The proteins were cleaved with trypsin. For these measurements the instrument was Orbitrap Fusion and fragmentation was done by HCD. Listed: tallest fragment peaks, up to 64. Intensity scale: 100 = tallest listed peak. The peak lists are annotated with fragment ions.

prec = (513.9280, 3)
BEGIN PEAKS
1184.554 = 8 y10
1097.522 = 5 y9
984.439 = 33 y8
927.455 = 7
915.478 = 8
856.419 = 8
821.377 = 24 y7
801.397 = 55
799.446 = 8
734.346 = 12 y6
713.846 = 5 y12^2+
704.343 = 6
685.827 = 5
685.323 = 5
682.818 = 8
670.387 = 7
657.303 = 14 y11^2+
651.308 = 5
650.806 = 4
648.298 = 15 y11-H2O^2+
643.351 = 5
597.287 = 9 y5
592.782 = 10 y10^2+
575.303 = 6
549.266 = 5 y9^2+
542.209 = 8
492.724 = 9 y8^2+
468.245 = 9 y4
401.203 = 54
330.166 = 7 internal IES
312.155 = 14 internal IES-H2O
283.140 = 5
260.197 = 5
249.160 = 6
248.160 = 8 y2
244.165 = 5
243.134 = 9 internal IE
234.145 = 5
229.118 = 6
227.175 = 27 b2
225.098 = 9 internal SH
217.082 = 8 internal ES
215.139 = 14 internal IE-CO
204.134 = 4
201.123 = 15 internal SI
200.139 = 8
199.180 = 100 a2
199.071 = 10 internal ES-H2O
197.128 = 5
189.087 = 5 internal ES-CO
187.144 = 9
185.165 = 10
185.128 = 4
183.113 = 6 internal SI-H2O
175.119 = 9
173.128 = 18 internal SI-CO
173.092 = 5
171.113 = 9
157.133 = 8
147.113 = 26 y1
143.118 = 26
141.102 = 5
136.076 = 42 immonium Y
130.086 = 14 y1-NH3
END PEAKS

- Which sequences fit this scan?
  IIESIYSHEGYTK, firm

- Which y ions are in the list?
  y1, y2, y4, y5, y6, y7, y8, y9, y10, y11 and y12.

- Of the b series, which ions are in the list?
  b2.

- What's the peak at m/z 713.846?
  That's y12^2+ at m/z 713.846, in other words the last 12 residues (IESIYSHEGYTK), charge 2+.

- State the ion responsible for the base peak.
  The signal at m/z 199.180 corresponds to a2, namely the first 2 residues (II), charge 1+, minus CO.